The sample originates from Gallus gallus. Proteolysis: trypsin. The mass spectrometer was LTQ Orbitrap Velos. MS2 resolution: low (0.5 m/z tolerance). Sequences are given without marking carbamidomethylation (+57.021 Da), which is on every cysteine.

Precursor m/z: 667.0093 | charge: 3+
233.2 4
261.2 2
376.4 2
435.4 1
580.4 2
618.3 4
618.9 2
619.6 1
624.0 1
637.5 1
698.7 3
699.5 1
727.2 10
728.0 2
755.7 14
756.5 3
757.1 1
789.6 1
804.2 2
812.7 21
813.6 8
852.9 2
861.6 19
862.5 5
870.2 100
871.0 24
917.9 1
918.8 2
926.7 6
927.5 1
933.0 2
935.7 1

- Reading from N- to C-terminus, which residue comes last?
  Arginine, R.

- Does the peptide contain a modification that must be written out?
  Nope.

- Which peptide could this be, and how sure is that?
  FLDNGGCGYILKPEFLR (99%)

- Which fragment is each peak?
  233.2 → a(2)
261.2 → b(2)
698.7 → y(11) 2+
727.2 → y(12) 2+
755.7 → y(13) 2+
812.7 → y(14) 2+
870.2 → y(15) 2+
926.7 → y(16) 2+